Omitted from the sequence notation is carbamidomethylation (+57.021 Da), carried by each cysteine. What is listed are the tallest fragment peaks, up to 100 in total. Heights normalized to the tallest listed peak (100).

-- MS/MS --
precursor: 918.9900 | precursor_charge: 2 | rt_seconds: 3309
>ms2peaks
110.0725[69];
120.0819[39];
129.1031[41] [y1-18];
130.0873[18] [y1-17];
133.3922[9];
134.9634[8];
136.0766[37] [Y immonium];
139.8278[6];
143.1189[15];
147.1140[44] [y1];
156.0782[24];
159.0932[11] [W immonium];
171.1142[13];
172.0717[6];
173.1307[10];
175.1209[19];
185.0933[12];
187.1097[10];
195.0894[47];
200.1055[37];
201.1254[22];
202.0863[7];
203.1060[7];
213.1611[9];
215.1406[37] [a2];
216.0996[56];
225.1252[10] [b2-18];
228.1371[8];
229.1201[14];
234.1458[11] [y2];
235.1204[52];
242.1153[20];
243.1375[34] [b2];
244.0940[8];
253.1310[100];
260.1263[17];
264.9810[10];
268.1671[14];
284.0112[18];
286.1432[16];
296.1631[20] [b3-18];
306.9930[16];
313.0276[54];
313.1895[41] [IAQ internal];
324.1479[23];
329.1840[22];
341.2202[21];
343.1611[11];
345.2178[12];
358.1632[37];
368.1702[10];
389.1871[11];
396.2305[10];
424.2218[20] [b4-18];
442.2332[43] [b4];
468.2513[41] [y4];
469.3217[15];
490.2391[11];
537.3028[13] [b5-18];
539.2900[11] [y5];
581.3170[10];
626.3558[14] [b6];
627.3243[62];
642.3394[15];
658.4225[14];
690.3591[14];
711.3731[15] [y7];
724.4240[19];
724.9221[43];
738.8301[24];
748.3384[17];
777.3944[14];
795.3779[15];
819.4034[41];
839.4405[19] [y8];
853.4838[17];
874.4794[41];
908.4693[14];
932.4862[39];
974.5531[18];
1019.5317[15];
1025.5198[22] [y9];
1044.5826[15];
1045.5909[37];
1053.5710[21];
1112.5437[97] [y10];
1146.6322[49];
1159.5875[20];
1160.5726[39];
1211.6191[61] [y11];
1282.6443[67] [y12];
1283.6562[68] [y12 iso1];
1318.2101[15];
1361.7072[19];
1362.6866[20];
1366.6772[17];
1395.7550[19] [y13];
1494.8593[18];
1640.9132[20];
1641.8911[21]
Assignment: EIAQLAVSWQATAYASK [good]
Elemental formula: C83H129N21O26
Monoisotopic mass: 1835.9418 Da
Precursor error: +12.9 ppm
Matched intensity: 32%
Bond coverage: 12 of 16
Precursor neutral mass: 1835.965 Da

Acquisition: Species sampled: Homo sapiens. Peptides were produced with trypsin as the protease. Fragmentation method: HCD.